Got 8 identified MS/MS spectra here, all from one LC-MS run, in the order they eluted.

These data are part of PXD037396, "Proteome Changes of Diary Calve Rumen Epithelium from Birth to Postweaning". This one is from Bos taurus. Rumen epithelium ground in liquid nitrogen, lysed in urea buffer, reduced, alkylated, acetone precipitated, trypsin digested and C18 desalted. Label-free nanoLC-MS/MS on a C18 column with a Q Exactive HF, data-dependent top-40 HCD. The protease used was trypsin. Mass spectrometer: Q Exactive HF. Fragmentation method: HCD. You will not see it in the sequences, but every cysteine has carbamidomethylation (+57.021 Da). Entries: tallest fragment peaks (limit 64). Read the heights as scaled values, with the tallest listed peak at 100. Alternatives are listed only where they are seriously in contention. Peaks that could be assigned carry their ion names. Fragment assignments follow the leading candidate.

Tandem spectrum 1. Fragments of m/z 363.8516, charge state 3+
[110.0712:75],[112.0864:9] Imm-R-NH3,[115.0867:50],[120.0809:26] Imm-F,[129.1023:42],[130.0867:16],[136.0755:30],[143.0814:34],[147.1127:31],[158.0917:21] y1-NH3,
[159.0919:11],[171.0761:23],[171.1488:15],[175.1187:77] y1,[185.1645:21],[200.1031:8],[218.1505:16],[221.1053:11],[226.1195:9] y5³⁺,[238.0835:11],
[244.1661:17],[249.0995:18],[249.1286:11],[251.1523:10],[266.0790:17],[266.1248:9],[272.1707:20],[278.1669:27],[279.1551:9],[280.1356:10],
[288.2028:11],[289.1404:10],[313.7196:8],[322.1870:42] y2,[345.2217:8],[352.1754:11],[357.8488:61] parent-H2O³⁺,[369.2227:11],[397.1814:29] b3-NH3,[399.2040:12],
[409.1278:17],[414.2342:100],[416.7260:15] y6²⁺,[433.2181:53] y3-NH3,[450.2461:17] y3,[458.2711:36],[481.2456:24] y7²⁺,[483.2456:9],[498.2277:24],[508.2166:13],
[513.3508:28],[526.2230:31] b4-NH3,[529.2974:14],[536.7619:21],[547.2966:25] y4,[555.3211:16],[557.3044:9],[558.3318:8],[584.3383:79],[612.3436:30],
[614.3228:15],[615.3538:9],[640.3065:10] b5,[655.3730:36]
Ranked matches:
1. QEREPQFR - high
Formula: C46H72N16O15

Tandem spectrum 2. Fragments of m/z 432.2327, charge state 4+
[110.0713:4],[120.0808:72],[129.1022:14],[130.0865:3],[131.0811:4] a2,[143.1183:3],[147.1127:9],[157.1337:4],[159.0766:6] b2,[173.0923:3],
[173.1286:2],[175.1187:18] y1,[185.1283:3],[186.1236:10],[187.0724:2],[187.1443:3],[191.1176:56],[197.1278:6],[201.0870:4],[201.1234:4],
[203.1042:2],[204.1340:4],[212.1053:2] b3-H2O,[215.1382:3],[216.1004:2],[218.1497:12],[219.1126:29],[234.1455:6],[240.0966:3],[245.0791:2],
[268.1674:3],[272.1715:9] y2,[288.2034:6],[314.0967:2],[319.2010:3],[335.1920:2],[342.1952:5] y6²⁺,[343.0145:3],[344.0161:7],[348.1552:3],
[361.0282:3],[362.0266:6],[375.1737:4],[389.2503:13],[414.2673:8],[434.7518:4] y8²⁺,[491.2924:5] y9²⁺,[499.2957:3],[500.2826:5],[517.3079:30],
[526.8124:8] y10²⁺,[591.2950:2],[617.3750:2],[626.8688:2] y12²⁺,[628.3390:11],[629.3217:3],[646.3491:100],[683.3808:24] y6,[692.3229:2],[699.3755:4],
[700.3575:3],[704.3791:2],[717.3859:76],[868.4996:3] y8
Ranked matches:
1. ASADESLALGKPGKEPR - fairly high
Formula: C73H124N22O26
Apparently also in the isolation window: FAEQTLR (2+), giving 219.1126 b2, 288.2034 y2, 348.1552 b3, 389.2503 y3, 517.3079 y4, 646.3491 y5, 717.3859 y6

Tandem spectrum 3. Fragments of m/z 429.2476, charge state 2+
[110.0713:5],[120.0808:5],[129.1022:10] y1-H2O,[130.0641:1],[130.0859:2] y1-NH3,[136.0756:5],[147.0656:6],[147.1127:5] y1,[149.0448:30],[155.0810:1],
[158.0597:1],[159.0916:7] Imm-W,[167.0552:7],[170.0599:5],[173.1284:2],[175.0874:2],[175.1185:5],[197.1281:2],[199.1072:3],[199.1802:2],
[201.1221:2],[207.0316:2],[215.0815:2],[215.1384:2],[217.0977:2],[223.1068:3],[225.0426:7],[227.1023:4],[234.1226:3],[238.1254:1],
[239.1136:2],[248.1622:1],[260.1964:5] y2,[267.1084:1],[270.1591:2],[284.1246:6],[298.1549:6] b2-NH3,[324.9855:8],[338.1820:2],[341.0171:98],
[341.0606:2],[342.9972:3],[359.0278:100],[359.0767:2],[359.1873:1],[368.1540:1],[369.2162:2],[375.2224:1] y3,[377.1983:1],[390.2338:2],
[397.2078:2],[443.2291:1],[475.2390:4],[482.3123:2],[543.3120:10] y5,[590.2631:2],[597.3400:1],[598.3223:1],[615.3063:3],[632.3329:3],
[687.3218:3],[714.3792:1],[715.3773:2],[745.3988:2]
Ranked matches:
1. WKPADLK - fairly high
Formula: C41H64N10O10

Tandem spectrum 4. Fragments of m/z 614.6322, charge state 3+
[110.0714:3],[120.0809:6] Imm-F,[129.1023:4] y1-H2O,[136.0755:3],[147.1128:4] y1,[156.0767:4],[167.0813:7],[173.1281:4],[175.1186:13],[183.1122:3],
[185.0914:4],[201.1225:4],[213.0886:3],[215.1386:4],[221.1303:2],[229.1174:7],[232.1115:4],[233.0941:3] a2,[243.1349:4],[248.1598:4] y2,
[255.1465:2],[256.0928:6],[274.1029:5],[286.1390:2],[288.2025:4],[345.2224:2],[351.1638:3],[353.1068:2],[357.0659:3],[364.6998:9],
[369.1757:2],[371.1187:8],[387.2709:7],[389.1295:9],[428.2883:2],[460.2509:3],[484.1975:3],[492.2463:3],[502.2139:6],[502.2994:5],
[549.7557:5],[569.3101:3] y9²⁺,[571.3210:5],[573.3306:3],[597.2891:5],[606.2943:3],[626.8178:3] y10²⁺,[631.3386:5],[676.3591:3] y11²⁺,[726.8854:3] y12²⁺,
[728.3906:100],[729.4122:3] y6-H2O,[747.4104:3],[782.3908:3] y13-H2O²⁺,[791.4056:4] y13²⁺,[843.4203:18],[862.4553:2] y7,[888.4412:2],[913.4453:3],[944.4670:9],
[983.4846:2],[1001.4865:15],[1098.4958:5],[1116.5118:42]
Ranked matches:
1. EMETVDFKDKLEETK - fairly high
Formula: C79H128N18O30S

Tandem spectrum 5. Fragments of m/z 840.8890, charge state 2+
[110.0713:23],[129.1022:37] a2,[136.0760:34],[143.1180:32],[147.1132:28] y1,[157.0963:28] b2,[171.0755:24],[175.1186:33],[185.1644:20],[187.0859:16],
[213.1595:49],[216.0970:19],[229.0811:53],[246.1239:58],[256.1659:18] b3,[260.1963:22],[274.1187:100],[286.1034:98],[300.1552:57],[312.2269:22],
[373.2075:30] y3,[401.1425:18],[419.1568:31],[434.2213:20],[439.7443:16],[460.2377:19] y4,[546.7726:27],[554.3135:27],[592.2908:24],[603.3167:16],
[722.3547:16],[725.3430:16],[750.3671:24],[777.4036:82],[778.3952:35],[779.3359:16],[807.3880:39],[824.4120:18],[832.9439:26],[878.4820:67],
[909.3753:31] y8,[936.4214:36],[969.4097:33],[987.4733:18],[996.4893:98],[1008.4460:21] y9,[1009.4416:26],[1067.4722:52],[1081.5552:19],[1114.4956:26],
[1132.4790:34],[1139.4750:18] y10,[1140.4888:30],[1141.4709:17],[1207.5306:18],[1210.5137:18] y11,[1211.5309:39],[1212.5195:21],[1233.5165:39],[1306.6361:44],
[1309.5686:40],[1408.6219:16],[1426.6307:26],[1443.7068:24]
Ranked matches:
1. GVVSQAMVMCASSPEK - fairly high
Formula: C68H117N19O24S3

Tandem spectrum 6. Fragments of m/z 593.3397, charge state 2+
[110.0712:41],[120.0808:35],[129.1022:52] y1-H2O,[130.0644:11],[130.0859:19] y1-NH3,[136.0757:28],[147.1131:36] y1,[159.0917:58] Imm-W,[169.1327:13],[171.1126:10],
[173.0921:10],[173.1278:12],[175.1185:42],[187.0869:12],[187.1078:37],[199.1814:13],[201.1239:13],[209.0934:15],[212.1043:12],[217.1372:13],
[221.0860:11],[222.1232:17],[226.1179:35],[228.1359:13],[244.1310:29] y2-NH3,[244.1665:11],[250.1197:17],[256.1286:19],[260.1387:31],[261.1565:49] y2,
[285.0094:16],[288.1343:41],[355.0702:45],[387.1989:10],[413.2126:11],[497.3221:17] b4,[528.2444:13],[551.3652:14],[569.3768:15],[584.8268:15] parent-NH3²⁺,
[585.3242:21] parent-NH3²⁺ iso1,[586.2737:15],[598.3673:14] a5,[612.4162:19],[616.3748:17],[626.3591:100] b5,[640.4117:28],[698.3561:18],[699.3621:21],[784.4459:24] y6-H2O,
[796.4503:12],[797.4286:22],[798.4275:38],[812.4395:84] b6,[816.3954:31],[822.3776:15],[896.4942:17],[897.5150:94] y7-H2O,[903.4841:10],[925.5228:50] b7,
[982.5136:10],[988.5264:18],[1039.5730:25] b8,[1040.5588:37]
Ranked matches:
1. RNLLEWLNK - high
Formula: C54H88N16O14

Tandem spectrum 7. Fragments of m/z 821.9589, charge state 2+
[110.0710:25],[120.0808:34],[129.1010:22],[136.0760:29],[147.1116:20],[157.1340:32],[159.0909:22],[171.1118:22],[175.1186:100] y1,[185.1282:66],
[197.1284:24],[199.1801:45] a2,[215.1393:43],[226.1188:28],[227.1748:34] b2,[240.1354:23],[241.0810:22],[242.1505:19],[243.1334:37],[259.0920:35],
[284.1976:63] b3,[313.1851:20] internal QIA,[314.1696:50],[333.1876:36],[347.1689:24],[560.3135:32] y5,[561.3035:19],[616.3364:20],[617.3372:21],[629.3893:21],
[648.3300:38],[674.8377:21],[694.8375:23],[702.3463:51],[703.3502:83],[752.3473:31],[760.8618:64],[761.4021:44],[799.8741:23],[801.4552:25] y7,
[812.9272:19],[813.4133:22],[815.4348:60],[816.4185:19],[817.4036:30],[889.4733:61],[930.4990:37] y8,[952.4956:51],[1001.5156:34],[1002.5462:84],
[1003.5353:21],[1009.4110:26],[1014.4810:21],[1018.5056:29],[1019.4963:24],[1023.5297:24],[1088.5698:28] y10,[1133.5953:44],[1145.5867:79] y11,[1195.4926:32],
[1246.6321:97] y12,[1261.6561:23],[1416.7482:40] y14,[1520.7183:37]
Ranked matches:
1. LLGLTGSAEQIAQVSR - high
Formula: C70H123N21O24

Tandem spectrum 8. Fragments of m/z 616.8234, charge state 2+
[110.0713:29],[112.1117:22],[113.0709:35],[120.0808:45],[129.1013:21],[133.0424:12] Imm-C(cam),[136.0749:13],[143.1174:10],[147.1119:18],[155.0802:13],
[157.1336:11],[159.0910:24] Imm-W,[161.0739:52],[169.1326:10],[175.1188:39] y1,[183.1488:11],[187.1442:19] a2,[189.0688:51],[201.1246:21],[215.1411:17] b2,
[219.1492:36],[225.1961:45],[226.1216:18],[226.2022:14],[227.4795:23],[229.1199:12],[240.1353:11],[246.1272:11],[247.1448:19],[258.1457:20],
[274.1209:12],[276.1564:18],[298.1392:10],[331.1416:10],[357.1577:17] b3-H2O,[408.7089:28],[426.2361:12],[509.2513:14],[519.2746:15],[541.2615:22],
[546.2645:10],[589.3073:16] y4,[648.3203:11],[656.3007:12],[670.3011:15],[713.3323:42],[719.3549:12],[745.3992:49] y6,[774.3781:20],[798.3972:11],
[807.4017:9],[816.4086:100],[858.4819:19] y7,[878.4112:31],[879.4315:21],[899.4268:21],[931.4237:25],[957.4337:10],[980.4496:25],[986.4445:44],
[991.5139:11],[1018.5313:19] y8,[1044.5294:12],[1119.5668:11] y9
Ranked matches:
1. LTCLGVWLDR - high
Formula: C55H89N15O15S